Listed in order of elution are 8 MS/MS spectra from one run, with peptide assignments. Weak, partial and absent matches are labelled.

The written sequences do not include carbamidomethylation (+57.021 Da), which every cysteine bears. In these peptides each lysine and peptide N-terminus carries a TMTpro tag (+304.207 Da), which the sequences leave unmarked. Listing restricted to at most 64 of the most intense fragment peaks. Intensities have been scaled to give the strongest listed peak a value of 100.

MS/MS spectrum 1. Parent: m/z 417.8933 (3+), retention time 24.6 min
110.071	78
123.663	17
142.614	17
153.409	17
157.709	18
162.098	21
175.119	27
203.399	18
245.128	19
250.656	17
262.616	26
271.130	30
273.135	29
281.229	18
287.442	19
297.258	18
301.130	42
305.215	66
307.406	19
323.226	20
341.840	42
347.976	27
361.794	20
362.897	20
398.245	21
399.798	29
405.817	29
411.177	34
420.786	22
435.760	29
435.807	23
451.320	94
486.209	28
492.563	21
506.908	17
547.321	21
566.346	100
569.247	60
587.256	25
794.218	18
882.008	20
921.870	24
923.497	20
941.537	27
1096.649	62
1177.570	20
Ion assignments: -
Assignment: unknown
Neutral mass: 1250.658 Da

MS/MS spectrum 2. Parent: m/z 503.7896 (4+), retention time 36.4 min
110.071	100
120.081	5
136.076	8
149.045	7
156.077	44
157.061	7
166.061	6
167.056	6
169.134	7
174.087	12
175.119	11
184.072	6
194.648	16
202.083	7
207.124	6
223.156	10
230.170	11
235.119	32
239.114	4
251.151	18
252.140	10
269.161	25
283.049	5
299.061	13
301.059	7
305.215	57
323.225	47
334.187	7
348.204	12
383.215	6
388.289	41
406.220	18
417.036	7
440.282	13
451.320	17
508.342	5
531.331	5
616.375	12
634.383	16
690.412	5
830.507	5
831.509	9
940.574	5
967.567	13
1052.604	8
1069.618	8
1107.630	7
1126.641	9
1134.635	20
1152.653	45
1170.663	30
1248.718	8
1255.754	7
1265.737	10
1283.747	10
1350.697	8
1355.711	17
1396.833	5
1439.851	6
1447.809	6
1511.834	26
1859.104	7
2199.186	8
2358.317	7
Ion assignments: -
Assignment: no reliable match
Neutral mass: 2011.129 Da

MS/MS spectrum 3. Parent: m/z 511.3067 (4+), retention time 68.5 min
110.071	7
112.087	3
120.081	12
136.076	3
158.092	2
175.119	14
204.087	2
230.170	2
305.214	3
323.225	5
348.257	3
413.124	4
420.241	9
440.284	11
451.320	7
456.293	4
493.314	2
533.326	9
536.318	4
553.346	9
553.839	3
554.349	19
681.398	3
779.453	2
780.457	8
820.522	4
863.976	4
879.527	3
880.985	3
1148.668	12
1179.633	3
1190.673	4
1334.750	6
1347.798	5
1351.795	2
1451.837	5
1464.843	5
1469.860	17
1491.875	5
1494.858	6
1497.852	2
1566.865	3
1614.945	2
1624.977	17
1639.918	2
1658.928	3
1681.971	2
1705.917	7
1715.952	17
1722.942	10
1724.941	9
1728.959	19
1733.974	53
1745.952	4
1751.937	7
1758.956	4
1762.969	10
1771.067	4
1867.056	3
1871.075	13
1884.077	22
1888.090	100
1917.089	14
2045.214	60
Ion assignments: -
Assignment: unknown
Neutral mass: 2041.198 Da

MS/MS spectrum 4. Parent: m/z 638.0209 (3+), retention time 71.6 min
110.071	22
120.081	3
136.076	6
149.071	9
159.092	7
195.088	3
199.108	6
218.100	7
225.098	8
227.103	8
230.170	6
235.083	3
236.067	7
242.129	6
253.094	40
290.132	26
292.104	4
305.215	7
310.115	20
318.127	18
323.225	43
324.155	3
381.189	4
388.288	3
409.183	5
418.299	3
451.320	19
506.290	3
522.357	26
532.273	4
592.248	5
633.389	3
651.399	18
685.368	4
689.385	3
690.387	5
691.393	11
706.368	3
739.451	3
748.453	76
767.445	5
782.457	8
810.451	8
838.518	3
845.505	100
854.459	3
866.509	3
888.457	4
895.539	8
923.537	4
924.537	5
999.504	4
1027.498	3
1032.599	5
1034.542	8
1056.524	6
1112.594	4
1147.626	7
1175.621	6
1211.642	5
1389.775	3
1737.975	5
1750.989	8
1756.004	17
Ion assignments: -
Assignment: unassigned
Neutral mass: 1911.041 Da

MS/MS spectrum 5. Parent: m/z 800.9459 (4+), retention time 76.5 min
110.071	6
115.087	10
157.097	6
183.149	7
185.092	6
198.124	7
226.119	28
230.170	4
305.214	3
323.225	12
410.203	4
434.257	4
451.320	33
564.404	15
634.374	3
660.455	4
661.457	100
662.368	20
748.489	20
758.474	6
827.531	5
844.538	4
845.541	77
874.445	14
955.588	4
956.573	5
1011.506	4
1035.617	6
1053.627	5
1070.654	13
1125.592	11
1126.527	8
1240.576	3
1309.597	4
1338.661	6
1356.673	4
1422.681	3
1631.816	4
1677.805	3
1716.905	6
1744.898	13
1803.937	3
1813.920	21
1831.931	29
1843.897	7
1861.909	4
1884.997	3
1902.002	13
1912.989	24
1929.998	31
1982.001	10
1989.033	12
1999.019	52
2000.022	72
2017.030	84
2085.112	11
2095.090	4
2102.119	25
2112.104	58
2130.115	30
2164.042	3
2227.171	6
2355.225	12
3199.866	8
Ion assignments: -
Assignment: unidentified
Neutral mass: 3199.754 Da

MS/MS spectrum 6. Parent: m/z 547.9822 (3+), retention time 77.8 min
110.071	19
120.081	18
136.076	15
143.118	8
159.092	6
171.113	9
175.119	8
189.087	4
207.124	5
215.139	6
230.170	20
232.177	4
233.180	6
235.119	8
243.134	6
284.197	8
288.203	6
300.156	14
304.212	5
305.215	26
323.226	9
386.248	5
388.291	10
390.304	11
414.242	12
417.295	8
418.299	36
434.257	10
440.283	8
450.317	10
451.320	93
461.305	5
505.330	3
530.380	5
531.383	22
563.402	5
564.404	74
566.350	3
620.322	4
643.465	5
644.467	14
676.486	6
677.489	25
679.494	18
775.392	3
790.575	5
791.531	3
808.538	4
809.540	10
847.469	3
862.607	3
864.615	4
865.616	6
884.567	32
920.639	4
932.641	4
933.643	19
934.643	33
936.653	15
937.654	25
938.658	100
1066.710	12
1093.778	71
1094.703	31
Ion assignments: -
Assignment: unassigned
Neutral mass: 1640.925 Da

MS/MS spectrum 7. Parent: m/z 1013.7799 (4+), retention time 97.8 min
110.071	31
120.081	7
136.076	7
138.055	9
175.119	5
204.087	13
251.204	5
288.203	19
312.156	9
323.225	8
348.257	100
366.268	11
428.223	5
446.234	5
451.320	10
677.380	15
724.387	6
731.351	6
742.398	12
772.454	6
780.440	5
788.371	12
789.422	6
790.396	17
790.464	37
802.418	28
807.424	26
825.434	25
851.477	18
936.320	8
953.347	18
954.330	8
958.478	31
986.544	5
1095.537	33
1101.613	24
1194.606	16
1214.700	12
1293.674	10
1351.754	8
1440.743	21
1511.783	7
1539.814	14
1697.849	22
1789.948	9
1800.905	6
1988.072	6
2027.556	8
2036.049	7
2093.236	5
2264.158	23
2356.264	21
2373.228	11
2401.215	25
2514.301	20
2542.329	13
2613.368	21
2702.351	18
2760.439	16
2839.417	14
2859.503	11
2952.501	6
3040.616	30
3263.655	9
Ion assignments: -
Assignment: unidentified
Neutral mass: 4051.090 Da

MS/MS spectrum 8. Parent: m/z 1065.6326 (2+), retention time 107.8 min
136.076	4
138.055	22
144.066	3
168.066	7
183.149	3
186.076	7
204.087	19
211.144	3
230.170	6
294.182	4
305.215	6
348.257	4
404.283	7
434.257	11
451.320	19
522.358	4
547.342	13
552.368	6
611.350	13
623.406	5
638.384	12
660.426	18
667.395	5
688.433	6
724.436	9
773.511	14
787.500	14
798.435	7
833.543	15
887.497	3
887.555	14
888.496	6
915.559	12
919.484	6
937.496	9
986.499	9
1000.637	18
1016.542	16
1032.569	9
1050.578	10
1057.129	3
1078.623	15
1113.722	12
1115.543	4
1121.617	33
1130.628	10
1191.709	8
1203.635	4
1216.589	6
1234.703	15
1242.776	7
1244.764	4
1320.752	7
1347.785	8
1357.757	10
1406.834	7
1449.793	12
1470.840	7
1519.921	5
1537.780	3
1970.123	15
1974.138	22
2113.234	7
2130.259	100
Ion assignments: -
Assignment: no reliable match
Neutral mass: 2129.251 Da

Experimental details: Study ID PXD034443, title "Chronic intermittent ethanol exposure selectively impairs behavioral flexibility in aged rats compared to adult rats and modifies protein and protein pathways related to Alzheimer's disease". Source organism: Rattus norvegicus. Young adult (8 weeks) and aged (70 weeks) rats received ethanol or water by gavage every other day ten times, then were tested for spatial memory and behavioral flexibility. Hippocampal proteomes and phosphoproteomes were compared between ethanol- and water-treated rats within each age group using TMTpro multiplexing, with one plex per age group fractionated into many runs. Experimental condition: material: hippocampus; time: young adult (8 weeks old at start); tmt mix: ethanol gavage and water gavage rats; fraction: 3. The protease used was trypsin. Instrument used: Q Exactive HF.